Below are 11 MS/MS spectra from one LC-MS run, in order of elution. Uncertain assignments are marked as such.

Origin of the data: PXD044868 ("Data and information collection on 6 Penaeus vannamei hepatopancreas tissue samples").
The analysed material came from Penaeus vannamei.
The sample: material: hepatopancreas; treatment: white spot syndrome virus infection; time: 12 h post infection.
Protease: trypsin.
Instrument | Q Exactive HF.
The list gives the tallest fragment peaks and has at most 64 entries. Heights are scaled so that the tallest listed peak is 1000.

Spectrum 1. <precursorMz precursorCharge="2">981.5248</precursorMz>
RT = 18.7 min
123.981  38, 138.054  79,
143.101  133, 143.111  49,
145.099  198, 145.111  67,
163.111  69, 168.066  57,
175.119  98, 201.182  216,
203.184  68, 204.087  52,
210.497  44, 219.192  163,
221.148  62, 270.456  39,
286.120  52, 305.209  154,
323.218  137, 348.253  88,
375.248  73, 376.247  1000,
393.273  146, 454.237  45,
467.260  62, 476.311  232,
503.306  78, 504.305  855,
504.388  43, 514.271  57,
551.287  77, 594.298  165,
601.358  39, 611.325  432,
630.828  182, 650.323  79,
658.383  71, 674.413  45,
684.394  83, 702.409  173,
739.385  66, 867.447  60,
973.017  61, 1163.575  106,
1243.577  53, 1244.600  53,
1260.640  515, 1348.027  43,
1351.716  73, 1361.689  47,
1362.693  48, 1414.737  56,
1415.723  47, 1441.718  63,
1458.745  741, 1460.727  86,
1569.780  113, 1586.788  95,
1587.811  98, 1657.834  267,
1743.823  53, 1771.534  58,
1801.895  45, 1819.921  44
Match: [iTRAQ8plex]-AQPTPPAQQQPPQNR (confidence 99%)
Cleavages seen: 10 of 14 | Taxon: Penaeus vannamei | Measured neutral mass: 1961.035 Da | Termini: one end was not made by the enzyme
Peak annotations: 175.119 y1 | 305.209 whole tag | 348.253 a1 | 376.247 b1 | 476.311 a2 | 504.305 b2 | 514.271 y4 | 594.298 y5-NH3 | 601.358 b3 | 611.325 y5 | 630.828 y11 2+ | 650.323 internal PPAQQQ | 674.413 a4 | 684.394 b4-H2O | 702.409 b4 | 739.385 y6 | 867.447 y7 | 973.017 precursor-NH3 2+ | 1163.575 y10 | 1260.640 y11 | 1351.716 b10 | 1361.689 y12 | 1362.693 y12 isotope | 1441.718 y13-NH3 | 1458.745 y13 | 1569.780 y14-NH3 | 1586.788 y14

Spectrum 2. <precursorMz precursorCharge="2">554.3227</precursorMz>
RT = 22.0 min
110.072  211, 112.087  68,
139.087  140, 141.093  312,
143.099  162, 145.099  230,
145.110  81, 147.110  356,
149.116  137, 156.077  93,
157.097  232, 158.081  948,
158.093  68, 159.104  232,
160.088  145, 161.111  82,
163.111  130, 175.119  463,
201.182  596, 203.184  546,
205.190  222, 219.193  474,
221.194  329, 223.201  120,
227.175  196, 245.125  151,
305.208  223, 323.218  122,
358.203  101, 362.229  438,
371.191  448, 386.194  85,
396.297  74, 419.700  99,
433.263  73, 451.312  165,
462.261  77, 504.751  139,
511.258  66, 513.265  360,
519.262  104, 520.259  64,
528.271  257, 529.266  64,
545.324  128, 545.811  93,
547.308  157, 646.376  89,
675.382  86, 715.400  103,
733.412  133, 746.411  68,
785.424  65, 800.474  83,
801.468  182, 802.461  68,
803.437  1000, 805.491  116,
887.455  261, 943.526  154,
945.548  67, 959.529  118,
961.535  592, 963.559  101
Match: [iTRAQ8plex]-GANVSISR (confidence 99%)
Cleavages seen: 6 of 7 | Taxon: Penaeus vannamei | Measured neutral mass: 1106.631 Da | Termini: one end was not made by the enzyme
Peak annotations: 112.087 imm R-NH3 | 158.093 y1-NH3 | 175.119 y1 | 245.125 y2-NH3 | 305.208 whole tag | 358.203 y3-NH3 | 362.229 b1 | 433.263 b2 | 462.261 y4 | 545.324 precursor-H2O 2+ | 545.811 precursor-NH3 2+ | 547.308 b3 | 646.376 b4 | 675.382 y6 | 715.400 b5-H2O | 733.412 b5 | 746.411 y7

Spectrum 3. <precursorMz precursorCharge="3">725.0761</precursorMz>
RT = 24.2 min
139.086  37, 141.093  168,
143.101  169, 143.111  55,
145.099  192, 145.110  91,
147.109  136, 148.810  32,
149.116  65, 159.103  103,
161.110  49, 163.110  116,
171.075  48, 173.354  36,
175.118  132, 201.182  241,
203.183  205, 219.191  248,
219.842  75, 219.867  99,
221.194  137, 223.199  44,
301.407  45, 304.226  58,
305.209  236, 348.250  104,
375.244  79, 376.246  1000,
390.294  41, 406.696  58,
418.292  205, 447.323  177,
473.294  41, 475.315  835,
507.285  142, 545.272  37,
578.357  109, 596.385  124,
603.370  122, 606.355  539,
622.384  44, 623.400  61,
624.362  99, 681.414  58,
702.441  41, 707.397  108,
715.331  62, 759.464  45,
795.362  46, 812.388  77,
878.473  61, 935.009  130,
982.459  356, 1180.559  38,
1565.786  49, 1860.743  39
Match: [iTRAQ8plex]-IGQVGK[iTRAQ8plex]P[Oxidation]GPP[Oxidation]GPSGER (confidence 70%); other (confidence 30%)
Measured neutral mass: 2172.206 Da
Peak annotations: 175.118 y1 | 305.209 whole tag | 390.294 a1 | 406.696 y8 2+ | 418.292 b1 | 447.323 a2 | 475.315 b2 | 545.272 y5 | 596.385 b6 2+ | 603.370 b3 | 681.414 b8 2+ | 702.441 b4 | 715.331 y7 | 759.464 b5 | 795.362 y8-NH3 | 812.388 y8 | 878.473 y15 2+ | 982.459 y10

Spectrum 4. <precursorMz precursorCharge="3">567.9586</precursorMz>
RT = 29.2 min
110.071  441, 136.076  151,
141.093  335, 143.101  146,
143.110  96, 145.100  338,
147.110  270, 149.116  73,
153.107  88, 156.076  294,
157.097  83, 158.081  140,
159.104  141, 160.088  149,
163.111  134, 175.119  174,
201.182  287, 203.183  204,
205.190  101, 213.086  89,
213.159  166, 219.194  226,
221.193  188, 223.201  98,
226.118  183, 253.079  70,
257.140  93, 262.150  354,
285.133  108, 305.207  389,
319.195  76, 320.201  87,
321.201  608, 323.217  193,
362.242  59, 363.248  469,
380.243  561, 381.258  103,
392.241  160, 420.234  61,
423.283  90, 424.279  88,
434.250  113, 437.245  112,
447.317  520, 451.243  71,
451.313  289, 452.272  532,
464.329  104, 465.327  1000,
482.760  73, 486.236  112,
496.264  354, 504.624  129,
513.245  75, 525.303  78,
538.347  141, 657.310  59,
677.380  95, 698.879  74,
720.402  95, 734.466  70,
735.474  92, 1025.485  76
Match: [iTRAQ8plex]-FPQPDDC[Carbamidomethyl]SK[iTRAQ8plex] (confidence 35%); other (confidence 65%)
Measured neutral mass: 1700.854 Da
Peak annotations: 424.279 a1 | 451.313 y1 | 452.272 b1 | 513.245 y6 2+ | 538.347 y2 | 677.380 b3 | 1025.485 y6

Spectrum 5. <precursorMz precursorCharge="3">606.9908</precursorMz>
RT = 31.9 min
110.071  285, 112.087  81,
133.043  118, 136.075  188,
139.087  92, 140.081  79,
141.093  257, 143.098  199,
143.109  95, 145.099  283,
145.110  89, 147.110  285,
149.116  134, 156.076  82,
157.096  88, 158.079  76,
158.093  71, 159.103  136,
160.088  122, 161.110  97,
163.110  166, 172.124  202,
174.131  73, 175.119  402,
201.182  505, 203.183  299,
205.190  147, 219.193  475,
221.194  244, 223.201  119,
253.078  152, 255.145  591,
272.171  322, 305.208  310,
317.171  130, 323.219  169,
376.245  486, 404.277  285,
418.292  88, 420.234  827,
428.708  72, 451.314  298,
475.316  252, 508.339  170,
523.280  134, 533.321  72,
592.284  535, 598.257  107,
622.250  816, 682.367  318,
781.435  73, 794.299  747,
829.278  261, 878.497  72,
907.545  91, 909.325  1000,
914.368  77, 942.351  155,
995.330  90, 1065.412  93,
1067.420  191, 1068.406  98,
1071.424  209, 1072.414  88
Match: [iTRAQ8plex]-VYDPVC[Carbamidomethyl]GTDGK[iTRAQ8plex] (confidence 70%); other (confidence 30%)
Measured neutral mass: 1817.951 Da
Peak annotations: 133.043 imm C(cam) | 136.075 imm Y | 404.277 b1 | 451.314 y1 | 508.339 y2 | 682.367 b3 | 781.435 y5 | 878.497 b5

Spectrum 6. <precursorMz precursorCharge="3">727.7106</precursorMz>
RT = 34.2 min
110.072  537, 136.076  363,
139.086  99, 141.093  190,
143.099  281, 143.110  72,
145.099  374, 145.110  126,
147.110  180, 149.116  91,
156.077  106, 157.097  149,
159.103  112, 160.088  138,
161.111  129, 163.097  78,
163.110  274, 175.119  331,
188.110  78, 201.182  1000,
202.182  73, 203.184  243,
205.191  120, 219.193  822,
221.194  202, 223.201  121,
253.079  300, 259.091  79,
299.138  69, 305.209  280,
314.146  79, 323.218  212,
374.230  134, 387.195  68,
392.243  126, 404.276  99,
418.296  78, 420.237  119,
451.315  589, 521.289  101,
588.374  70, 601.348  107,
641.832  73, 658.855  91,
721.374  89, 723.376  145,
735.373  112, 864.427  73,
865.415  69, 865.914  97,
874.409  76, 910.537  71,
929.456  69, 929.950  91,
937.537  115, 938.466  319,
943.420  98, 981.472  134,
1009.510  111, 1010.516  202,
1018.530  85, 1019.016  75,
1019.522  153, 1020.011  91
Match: [iTRAQ8plex]-SEVDEDRYFFHK[iTRAQ8plex] selected as M+1 (confidence 99%)
Cleavages seen: 7 of 11 | Taxon: Penaeus vannamei | Measured neutral mass: 2180.110 Da (M+1 peak)
Peak annotations: 110.072 imm H | 136.076 imm Y | 392.243 b1 | 451.315 y1 | 521.289 b2 | 588.374 y2 | 601.348 y6 2+ | 658.855 y7 2+ | 721.374 precursor-H2O 3+ | 723.376 y8 2+ | 735.373 b4 | 864.427 b5 | 865.415 b11 2+ | 865.914 b11 2+ isotope

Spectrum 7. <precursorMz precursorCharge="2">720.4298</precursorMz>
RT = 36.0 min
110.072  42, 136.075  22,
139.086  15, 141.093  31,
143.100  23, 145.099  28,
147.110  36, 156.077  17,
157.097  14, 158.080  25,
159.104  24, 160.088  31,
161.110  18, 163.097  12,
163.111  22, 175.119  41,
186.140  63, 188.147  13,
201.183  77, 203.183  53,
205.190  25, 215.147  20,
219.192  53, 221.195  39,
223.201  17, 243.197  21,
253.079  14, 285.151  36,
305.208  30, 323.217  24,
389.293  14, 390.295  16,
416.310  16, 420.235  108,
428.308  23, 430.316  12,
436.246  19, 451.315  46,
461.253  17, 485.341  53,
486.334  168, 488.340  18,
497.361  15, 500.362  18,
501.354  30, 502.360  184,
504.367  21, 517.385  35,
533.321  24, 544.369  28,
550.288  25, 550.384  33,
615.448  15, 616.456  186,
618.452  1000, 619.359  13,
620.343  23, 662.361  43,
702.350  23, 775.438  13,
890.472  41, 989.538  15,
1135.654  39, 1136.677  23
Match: [iTRAQ8plex]-DIEIDVK[iTRAQ8plex] (confidence 75%); other (confidence 25%)
Measured neutral mass: 1438.845 Da
Peak annotations: 305.208 whole tag | 420.235 b1 | 451.315 y1 | 533.321 b2 | 550.384 y2 | 662.361 b3 | 775.438 b4 | 890.472 b5 | 989.538 b6

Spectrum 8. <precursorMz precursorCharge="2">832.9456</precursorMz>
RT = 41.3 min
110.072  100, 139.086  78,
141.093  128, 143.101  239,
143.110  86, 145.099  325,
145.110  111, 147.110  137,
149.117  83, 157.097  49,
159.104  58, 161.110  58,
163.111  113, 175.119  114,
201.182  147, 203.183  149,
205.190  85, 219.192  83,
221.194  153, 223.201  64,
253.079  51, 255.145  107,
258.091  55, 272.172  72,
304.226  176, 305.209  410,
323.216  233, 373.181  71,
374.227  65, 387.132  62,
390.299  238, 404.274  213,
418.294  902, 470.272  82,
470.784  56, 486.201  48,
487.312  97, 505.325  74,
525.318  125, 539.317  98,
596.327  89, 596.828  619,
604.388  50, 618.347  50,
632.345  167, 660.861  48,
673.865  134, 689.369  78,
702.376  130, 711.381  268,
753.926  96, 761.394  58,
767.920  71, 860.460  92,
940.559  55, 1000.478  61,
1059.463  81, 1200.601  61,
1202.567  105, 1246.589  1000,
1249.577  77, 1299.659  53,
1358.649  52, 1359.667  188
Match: [iTRAQ8plex]-IPC[Carbamidomethyl]EVSGFPTPR selected as M+1 (confidence 99%)
Cleavages seen: 6 of 11 | Taxon: Penaeus vannamei | Measured neutral mass: 1663.877 Da (M+1 peak)
Peak annotations: 175.119 y1 | 255.145 y2-NH3 | 272.172 y2 | 387.132 internal PC[Carbamidomethyl]E | 390.299 a1 | 418.294 b1 | 470.272 y4 | 486.201 internal PC[Carbamidomethyl]EV | 761.394 y7 | 860.460 y8 | 1246.589 y11

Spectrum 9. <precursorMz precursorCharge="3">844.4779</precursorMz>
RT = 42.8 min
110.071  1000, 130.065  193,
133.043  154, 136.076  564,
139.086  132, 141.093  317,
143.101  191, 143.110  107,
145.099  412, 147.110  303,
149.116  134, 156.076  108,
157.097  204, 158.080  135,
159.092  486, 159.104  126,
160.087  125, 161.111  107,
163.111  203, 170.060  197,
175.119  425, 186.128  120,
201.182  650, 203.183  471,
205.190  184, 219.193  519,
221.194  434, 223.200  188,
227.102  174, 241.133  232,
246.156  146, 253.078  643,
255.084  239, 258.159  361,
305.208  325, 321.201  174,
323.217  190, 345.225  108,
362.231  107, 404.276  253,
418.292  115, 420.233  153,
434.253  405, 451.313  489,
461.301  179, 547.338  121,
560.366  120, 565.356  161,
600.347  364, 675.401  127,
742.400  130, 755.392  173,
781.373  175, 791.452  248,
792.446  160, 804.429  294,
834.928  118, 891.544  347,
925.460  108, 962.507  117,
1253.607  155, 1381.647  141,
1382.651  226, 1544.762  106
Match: [iTRAQ8plex]-GVVN[Deamidated]ASELVIESHPEITK[iTRAQ8plex] (confidence 40%); other (confidence 60%)
Measured neutral mass: 2530.412 Da
Peak annotations: 110.071 imm H | 362.231 b1 | 451.313 y1 | 461.301 b2 | 560.366 b3 | 675.401 b4 | 891.544 y5 | 925.460 b15-NH3 2+ | 962.507 b7

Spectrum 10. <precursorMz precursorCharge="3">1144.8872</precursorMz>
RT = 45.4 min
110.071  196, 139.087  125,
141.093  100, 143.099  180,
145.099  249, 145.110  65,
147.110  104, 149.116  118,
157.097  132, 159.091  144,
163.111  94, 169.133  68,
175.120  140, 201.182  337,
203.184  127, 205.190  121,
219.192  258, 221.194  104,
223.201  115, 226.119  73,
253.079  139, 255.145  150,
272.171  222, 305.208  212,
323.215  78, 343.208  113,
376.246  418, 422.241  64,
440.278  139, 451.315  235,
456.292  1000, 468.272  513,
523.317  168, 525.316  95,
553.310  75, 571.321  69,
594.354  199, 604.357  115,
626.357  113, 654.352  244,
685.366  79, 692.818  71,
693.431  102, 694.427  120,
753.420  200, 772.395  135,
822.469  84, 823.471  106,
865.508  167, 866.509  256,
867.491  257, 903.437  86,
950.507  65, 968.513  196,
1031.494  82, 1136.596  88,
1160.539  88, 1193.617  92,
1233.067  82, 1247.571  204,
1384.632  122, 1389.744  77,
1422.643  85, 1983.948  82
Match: [iTRAQ8plex]-YWVNTPAGPVWDTQEHSEQMSGGN[Deamidated]LAPR (confidence 99%)
Cleavages seen: 19 of 27 | Taxon: Penaeus vannamei | Measured neutral mass: 3431.640 Da
Peak annotations: 110.071 imm H | 159.091 imm W | 175.120 y1 | 226.119 internal PAG | 255.145 y2-NH3 | 272.171 y2 | 343.208 y3 | 422.241 internal PAGPV | 440.278 a1 | 456.292 y4 | 468.272 b1 | 571.321 y5 | 626.357 a2 | 654.352 b2 | 685.366 y7 | 692.818 y13 2+ | 753.420 b3 | 772.395 y8 | 903.437 y9 | 950.507 b5-H2O | 968.513 b5 | 1031.494 y10 | 1136.596 b7 | 1160.539 y11 | 1193.617 b8 | 1233.067 y23 2+ | 1247.571 y12 | 1384.632 y13 | 1389.744 b10 | 1422.643 b23-H2O 2+

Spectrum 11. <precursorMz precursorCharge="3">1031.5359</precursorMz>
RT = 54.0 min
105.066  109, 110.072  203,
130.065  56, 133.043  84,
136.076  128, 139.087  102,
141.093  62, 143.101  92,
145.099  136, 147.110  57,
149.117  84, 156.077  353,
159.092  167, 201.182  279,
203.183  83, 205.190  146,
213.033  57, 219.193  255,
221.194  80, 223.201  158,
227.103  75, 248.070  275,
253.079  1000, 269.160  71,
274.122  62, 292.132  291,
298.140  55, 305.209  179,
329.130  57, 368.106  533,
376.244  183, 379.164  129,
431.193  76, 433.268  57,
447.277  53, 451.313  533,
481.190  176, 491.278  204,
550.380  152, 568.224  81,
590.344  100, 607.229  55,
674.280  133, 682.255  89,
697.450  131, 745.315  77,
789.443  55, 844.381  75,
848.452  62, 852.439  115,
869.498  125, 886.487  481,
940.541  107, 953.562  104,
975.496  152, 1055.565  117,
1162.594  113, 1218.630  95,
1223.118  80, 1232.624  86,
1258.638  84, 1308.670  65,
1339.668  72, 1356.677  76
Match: [iTRAQ8plex]-ADVFDESSLAK[iTRAQ8plex]PFADQDAVVSC[Carbamidomethyl]L (confidence 90%)
Cleavages seen: 9 of 22 | Taxon: Penaeus vannamei | Measured neutral mass: 3091.586 Da | Termini: one end was not made by the enzyme
Peak annotations: 133.043 imm C(cam) | 274.122 y2-H2O | 292.132 y2 | 379.164 y3 | 491.278 b2 | 590.344 b3 | 852.439 b5 | 886.487 b11 2+ | 1223.118 b17 2+ | 1258.638 b18 2+ | 1339.668 b10